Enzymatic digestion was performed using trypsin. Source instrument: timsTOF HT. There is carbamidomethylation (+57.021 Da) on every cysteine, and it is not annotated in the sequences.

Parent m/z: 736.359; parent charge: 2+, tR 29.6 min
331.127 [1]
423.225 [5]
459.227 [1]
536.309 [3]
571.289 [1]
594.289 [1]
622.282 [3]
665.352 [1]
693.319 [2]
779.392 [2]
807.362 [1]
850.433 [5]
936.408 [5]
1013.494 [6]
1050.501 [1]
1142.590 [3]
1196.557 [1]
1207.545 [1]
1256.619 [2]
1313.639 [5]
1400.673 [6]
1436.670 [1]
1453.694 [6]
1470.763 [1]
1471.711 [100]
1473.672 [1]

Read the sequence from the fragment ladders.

Precursor: m/z 736.359; charge: 2+; neutral mass: 1470.703 Da.

y ladder, starting at 19.018 for water plus a proton, read from the C-terminus:
y 423.225: +404.207 = an unassigned stretch
y 536.309: +113.084 = L/I
y 665.352: +129.043 = E
y 779.392: +114.040 = N
y 850.433: +71.041 = A
y 1013.494: +163.061 = Y
y 1256.619: +243.125 = a gap consistent with D + K, or R + S
y 1313.639: +57.020 = G
y 1400.673: +87.034 = S
From: last y ion; to: whole peptide (MH+); difference: 71.04 = A

b ladder, starting at 1.007 for a proton, read from the N-terminus:
b 331.127: +330.120 = an unassigned stretch
b 622.282: +291.155 = a gap consistent with K + Y
b 693.319: +71.037 = A
b 807.362: +114.043 = N
b 936.408: +129.046 = E
b 1196.557: +260.149 = a gap consistent with F + L/I
The last b ion falls 257.14 short of MH+ minus water, which corresponds to a gap consistent with E + K, or R + T

Given the precursor mass, the b ion at 331.127 and the y ion at 1256.619 break bonds that are 115.03 apart: D
Given the precursor mass, the b ion at 331.127 and the y ion at 1013.494 break bonds that are 128.10 apart: K
Given the precursor mass, the b ion at 1196.557 and the y ion at 423.225 break bonds that are 147.06 apart: F

That gives ASGDKYANELF(257.14 Da); these steps do not settle the rest. Any L could be I.

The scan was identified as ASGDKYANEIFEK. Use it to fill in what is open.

EK weighs 257.138, for the gap of 257.14.
Total: 1470.699 Da calculated, 1470.703 Da from the precursor.

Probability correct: 0.99
Assigned peaks:
ion	m/z
b4	331.127
y3	423.225
y4	536.309
a6	594.289
b6	622.282
y5	665.352
b7	693.319
y6	779.392
b8	807.362
y7	850.433
b9	936.408
y8	1013.494
b11	1196.557
y10	1256.619
y11	1313.639
y12	1400.673
p	1471.711